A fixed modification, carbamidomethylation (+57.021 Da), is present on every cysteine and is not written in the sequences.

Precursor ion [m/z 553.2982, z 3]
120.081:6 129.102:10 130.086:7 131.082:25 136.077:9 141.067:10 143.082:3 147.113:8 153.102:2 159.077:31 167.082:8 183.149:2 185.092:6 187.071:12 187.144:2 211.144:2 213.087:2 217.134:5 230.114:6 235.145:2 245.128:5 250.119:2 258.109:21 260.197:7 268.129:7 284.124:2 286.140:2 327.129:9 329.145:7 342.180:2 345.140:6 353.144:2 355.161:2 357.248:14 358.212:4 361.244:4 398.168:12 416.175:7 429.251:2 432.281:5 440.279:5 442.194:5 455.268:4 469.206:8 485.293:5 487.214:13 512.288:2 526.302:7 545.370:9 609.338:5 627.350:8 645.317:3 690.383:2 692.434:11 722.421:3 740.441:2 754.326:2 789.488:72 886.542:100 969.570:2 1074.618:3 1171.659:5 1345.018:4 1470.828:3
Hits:
1. SAADAAPSTPPFLATLK [99%]
Mods: none
Intensity explained: 85%
Cleavages seen: 14 of 16
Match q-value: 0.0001
From protein: Altered inheritance of mitochondria protein 41 (AIM41, A0AA45AS33)
Location: 33-49
Taxon: Verticillium dahliae
Explained peaks: {"120.08": "Imm-F", "129.10": "y1-H2O", "130.09": "y1-NH3", "131.08": "a2", "141.07": "b2-H2O", "143.08": "AA internal", "147.11": "y1", "159.08": "b2", "167.08": "PS-H2O internal", "185.09": "PS internal", "187.07": "AD internal", "217.13": "PF-CO internal", "230.11": "b3", "245.13": "PF internal", "258.11": "AAD internal", "260.20": "y2", "268.13": "PST-H2O internal", "286.14": "PST internal", "327.13": "b4-H2O", "329.15": "AADA internal", "342.18": "PPF internal", "345.14": "b4", "355.16": "DAAP internal", "358.21": "PFL internal", "361.24": "y3", "398.17": "b5-H2O", "416.18": "b5", "429.25": "PFLA internal", "432.28": "y4", "455.27": "PPFL internal", "469.21": "b6-H2O", "485.29": "y9-H2O^2+", "487.21": "b6", "526.30": "PPFLA internal", "545.37": "y5", "627.35": "PPFLAT internal", "692.43": "y6", "789.49": "y7", "886.54": "y8", "969.57": "y9-H2O", "1074.62": "y10"}

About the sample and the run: Origin (species): Verticillium dahliae JR2. Experimental condition: strain: JR2; material: mycelium; medium: potato dextrose medium; time: 72 h growth; extract: GFP-Trap affinity pull-down. The digesting enzyme was trypsin. Instrument = Q Exactive HF. Fragments with a clear isotope pattern were recalculated as singly charged ions.